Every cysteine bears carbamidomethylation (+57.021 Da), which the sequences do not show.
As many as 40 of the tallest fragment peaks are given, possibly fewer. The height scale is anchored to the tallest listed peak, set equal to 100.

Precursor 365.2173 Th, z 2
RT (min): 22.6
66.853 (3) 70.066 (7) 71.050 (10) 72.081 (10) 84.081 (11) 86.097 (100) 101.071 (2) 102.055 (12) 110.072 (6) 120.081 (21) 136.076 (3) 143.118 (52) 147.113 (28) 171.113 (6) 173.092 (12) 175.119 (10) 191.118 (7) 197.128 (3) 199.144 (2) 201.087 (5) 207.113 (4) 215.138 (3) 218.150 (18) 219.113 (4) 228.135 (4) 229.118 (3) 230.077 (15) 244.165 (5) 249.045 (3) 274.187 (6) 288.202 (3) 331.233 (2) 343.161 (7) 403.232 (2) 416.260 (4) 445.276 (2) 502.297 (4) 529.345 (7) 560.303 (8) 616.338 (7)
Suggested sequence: AVGDVLR
Chance of being right: 0.75
Alternative assignments: GLNNLAK (confidence 0.10)
Neutral mass: 728.420 Da
Labelled peaks, assuming the first: imm V = 72.08, imm L/I = 86.10, a2 = 143.12, b2 = 171.11, y1 = 175.12, b3 = 228.14, y2 = 288.20, b4 = 343.16, y4 = 502.30

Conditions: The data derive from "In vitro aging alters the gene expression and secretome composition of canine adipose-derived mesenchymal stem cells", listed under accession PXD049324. Species: Canis lupus familiaris. Sample details: strain: adipose-derived mesenchymal stem cells; material: secretome (conditioned culture medium); health: healthy donor; medium: serum-free DMEM low glucose, 48 h; extract: TCA/deoxycholate protein precipitation, trypsin digest. Enzyme used for proteolysis: trypsin. Mass spectrometer used: Q Exactive Plus.